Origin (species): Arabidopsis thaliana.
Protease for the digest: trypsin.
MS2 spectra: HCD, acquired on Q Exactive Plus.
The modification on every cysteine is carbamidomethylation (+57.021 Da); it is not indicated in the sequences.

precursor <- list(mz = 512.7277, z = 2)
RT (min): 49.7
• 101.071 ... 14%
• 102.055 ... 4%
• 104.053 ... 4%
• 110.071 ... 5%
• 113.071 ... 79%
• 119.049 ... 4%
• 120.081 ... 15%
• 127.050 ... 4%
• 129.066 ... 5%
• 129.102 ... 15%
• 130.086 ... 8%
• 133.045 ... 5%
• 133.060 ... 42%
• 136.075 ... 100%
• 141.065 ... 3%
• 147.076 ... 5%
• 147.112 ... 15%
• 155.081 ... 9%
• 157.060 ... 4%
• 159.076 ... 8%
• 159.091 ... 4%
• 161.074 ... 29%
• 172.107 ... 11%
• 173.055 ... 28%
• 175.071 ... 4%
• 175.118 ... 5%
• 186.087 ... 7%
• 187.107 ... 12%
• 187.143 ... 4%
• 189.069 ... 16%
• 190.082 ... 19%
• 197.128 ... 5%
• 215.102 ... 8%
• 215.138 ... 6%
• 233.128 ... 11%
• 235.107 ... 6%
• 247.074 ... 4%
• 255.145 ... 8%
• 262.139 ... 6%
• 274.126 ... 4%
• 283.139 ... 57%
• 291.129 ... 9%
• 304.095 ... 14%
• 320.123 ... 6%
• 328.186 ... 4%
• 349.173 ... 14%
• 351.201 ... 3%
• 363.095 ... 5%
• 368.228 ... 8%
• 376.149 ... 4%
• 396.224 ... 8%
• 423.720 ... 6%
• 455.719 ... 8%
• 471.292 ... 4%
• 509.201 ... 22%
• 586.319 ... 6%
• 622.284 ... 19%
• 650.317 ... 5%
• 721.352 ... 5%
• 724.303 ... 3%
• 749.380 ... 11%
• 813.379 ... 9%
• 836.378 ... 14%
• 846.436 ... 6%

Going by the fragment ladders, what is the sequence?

The precursor at m/z 512.7277 with charge 2+ has a neutral mass of 1023.441 Da.

y ions: C-terminus first, starting mass water plus a proton (19.018):
y1 147.112: +128.094 = K
y2 262.139: +115.027 = D
y3 349.173: +87.034 = S
y4 509.201: +160.028 = C(+57.02)
y5 622.284: +113.083 = L/I
y6 721.352: +99.068 = V
y7 836.378: +115.026 = D
Remainder from the last y ion to MH+: 188.07 = possibly G + M, or S + T (order not shown)

b ladder from the N-terminus, baseline proton = 1.007:
b2 189.069: +188.062 = possibly G + M, or S + T (order not shown)
b3 304.095: +115.026 = D

From these steps alone: <188.062>DVLCSDK. I and L are not distinguished.

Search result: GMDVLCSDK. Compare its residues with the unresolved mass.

The gap of 188.062 is GM, calculated 188.062.
Peptide mass: 1023.437 Da (calculated).

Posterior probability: 99%
Fragment assignments: 147.112 -> y1; 262.139 -> y2; 349.173 -> y3; 509.201 -> y4; 622.284 -> y5; 721.352 -> y6; 836.378 -> y7; 189.069 -> b2; 304.095 -> b3; 129.102 -> y1-18; 130.086 -> y1-17; 161.074 -> a2; 328.186 -> DVL internal; 363.095 -> CSD internal; 104.053 -> immonium M